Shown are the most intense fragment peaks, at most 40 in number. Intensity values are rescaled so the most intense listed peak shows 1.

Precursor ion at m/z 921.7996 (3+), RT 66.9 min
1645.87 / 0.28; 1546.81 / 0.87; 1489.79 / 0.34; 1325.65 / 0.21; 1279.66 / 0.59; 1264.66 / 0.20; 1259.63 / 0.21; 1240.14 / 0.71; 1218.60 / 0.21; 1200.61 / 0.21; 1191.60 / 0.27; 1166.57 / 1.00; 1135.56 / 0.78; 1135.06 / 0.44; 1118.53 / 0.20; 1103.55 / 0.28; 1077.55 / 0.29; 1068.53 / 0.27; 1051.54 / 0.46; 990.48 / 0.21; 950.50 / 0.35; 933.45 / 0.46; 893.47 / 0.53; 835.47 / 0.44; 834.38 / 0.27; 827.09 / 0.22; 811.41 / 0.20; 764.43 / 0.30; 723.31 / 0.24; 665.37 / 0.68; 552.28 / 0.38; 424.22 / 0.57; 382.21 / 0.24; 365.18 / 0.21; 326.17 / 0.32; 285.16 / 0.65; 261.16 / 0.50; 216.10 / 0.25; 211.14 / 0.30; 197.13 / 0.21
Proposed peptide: IGNPLDE(me)NNHVGPLIDTDAVLQYNK
Match confidence: probable
Next best: none found
Chemical formula: C121H191N33O41
Precursor error: -3.8 ppm
Explained intensity: 77%
Backbone bonds with an ion: 18 of 24
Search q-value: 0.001
Residues whose order the peaks leave open: G2-N3, E7-H10, P13-L14, N24-K25
Matched peaks:
261.16	y2
424.22	y3
552.28	y4
665.37	y5
764.43	y6
835.47	y7
950.50	y8
1051.54	y9
1166.57	y10
1279.66	y11
1489.79	y13
1546.81	y14
1645.87	y15
1077.55	y19(2+)
1135.06	y20(2+)
1191.60	y21(2+)
1240.14	y22(2+)
827.09	y22(3+)
1325.65	y24(2+)
285.16	b3
382.21	b4
1118.53	b10
1068.53	y19-H2O(2+)
365.18	b4-NH3
211.14	int PL
326.17	int PLD
1135.56	y20(2+) isotope

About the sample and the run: The sample is from Maribacter sp. MAR_2009_72. The sample: strain: MAR_2009_72 (DSM 29384); material: cells; medium: HaHa_100V with 0.3 g/L casamino acids; treatment: galactose; dose: 2 g/L; time: harvest at OD600 0.25. The protein sample was treated with trypsin for digestion. Data were collected with HCD fragmentation on Q Exactive HF.